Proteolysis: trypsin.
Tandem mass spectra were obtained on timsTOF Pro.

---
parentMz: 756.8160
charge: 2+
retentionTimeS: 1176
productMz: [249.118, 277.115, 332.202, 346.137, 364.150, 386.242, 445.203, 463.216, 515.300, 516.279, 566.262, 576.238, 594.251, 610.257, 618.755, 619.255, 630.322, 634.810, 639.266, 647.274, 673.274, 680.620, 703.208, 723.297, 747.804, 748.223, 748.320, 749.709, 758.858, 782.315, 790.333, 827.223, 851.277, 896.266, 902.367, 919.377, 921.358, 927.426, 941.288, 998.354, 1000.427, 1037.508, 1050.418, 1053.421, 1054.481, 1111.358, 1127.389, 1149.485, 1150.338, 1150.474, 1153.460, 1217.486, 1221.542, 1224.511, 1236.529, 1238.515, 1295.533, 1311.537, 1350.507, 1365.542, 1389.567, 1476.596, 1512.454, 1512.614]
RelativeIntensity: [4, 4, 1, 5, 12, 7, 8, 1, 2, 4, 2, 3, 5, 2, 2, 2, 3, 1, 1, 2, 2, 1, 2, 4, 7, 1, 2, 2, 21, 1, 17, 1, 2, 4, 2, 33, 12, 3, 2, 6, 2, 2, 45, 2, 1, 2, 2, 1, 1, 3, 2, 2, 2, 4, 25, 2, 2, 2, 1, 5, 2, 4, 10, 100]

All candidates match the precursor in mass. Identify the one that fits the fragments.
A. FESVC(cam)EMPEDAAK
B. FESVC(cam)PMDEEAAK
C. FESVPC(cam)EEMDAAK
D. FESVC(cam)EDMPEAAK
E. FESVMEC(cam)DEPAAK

The answer is E. The b and y ion matches total 8 for A, 8 for B, 8 for C, 9 for D and 15 for E.

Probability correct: 99%
Peak identities: 386.242 -> y4, 790.333 -> y7 +C(cam)DE, 919.377 -> y8 +E, 1050.418 -> y9 +M, 1149.485 -> y10 +V, 1236.529 -> y11 +S, 618.755 -> y11++, 1365.542 -> y12 +E, 277.115 -> b2 +FE, 364.150 -> b3 +S, 463.216 -> b4 +V, 594.251 -> b5 +M, 723.297 -> b6 +E, 998.354 -> b8 +C(cam)D, 1127.389 -> b9 +E, 902.367 -> y8-NH3, 610.257 -> y11-NH3++, 346.137 -> b3-H2O, 445.203 -> b4-H2O, 576.238 -> b5-H2O, 249.118 -> a2, 566.262 -> a5, 747.804 -> parent-H2O++, 748.320 -> parent-NH3++, 619.255 -> y11++ iso1